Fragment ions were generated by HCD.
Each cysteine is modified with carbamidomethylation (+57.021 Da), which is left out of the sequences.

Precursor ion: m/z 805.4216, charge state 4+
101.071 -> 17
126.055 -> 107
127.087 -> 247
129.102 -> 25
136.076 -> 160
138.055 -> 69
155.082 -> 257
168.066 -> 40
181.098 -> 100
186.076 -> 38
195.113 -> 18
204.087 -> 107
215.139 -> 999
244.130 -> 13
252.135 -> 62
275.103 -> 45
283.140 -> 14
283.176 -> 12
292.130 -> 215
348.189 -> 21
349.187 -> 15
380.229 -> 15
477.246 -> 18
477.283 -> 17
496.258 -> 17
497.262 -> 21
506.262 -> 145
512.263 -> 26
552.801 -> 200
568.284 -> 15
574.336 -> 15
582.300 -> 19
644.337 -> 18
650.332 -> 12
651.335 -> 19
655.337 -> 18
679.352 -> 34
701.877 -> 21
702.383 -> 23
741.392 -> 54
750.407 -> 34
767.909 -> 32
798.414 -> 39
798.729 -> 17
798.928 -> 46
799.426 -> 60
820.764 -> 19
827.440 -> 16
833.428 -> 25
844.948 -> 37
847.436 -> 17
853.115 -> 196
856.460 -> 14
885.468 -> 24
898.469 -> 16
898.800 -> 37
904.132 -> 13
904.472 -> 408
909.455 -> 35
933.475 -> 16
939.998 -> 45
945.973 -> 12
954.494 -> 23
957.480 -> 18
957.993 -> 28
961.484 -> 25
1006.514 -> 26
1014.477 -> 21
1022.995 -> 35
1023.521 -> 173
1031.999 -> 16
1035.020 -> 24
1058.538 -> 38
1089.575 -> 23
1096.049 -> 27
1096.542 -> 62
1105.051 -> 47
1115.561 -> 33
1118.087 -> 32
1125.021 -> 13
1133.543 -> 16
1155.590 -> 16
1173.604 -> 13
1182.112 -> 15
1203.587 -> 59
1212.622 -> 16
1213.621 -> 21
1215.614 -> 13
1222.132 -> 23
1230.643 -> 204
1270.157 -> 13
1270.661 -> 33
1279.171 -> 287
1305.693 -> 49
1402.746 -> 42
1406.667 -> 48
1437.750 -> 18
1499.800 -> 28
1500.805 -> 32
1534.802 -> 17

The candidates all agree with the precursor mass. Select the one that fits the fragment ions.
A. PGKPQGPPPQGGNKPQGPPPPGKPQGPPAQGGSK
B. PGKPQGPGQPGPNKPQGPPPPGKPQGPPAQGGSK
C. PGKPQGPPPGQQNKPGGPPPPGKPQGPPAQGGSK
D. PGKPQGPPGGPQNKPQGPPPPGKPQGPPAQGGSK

Choice A, PGKPQGPPPQGGNKPQGPPPPGKPQGPPAQGGSK. Matched b and y ions by option: 28 for A, 24 for B, 25 for C and 26 for D.

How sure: strong
Fragment matches: 101.071 is immonium Q | 127.087 is a2 | 129.102 is y1-H2O | 155.082 is b2 | 195.113 is PP internal | 252.135 is GPP internal | 283.140 is PQG internal | 283.176 is b3 | 348.189 is y4 | 349.187 is GPPP internal | 380.229 is b4 | 477.246 is PQGPP internal | 477.283 is PPPGK internal | 512.263 is y11^2+ | 574.336 is PPPPGK internal | 582.300 is PQGGNK internal | 644.337 is y7 | 701.877 is y15^2+ | 702.383 is y15^2+ M+1 | 741.392 is y8 | 750.407 is y16^2+ | 798.414 is y9 | 798.928 is y17^2+ | 799.426 is y17^2+ M+1 | 820.764 is y26^3+ | 827.440 is y18^2+ | 853.115 is y27^3+ | 885.468 is y28^3+ | 904.472 is y29^3+ | 939.998 is y20^2+ | 1023.521 is y11 | 1089.575 is y23^2+ | 1118.087 is y24^2+ | 1173.604 is y25-NH3^2+ | 1182.112 is y25^2+ | 1212.622 is b13 | 1213.621 is b13 M+1 | 1222.132 is y26-NH3^2+ | 1230.643 is y26^2+ | 1270.157 is y27-H2O^2+ | 1270.661 is y27-NH3^2+ | 1279.171 is y27^2+ | 1305.693 is y14 | 1402.746 is y15 | 1437.750 is b15 | 1499.800 is y16 | 1500.805 is y16 M+1